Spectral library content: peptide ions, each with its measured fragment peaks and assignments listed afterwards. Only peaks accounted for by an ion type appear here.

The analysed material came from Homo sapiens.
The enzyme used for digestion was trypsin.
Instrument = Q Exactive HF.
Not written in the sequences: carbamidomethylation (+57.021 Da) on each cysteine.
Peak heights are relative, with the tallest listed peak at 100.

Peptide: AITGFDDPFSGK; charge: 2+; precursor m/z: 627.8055
120.081 36 imm. F
129.103 15 y(1)-H2O
147.113 12 y(1)
157.134 73 a(2)
159.077 9 internal-TG
185.129 26 b(2)
187.145 100 internal-IT-CO
197.129 10 internal-IT-H2O
215.139 23 internal-IT
291.168 13 y(3)
343.199 14 b(4)
535.290 51 y(5)
650.318 16 y(6)
765.345 18 y(7)
912.420 14 y(8)
969.436 22 y(9)
1070.484 28 y(10)
Match probability: 99%

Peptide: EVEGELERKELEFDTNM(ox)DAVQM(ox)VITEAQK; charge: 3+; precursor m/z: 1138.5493
120.081 33 imm. F
129.103 100 y(1)-H2O
147.113 53 y(1)
201.124 97 a(2)
275.172 40 y(2)
346.211 54 y(3)
475.253 31 y(4)
576.302 90 y(5)
689.385 48 y(6)
788.465 37 y(7)
852.414 55 b(14)++
935.482 41 y(8)
1063.555 64 y(9)
1090.993 30 b(18)++
1117.207 79 precursor-CH4SO+++
1132.529 61 precursor-H2O+++
1132.883 35 precursor-NH3+++
1162.612 37 y(10)
1199.592 42 b(10)
1233.648 37 y(11)
1348.686 33 y(12)
Match probability: 99%

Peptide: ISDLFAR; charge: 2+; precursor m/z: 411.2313
120.081 71 imm. F
158.092 14 y(1)-NH3
173.129 28 a(2)
175.120 100 y(1)
201.124 32 b(2)
316.152 17 b(3)
393.227 13 y(3)
506.312 45 y(4)
621.339 39 y(5)
708.370 84 y(6)
Match probability: 99%